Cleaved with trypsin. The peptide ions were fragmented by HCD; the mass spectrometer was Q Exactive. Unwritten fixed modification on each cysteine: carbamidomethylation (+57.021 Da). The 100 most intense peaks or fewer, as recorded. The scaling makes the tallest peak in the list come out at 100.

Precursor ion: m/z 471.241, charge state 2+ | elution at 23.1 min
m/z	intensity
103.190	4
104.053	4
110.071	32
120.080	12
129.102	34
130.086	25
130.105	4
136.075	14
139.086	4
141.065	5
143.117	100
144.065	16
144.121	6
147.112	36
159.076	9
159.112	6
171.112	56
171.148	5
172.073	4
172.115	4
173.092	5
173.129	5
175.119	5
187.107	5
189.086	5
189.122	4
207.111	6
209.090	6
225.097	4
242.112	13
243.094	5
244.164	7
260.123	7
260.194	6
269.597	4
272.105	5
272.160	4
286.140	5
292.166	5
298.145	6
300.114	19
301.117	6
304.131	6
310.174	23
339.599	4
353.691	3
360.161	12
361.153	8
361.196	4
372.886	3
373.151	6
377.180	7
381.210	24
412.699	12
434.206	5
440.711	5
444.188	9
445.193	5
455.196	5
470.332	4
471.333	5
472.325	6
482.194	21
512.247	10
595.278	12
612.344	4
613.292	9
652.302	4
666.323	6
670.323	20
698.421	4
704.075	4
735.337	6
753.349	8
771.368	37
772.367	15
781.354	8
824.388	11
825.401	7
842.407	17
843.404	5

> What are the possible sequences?
* VATGTMAYK (very strong)

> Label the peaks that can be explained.
143.117: a2; 171.112: b2; 771.368: y7; 147.112: y1; 129.102: y1-H2O; 130.086: y1-NH3; 381.210: y3; 310.174: y2; 670.323: y6; 842.407: y8; 772.367: y7+i; 136.075: imm(Y); 242.112: internal TGT-H2O; 595.278: y5-H2O; 412.699: y8-H2O^2; 824.388: y8-H2O; 512.247: y4; 613.292: y5; 159.076: internal TG; 361.153: internal GTMA; 753.349: y7-H2O; 244.164: a3; 260.123: internal TGT; 377.180: y7-H2O^2; 298.145: y5-H2O^2; 304.131: internal TMA; 144.121: a2+i; 292.166: y2-H2O; 141.065: internal TG-H2O; 843.404: y8+i; 173.092: internal AT; 104.053: imm(M); 172.115: b2+i; 652.302: y6-H2O; 130.105: y1-H2O+i; 272.160: b3

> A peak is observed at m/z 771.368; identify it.
The peak at m/z 771.368 belongs to y7, i.e. the last 7 residues (TGTMAYK), charge 1+.

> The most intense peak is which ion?
The m/z 143.117 peak is a2, meaning the first 2 residues (VA), charge 1+, minus CO.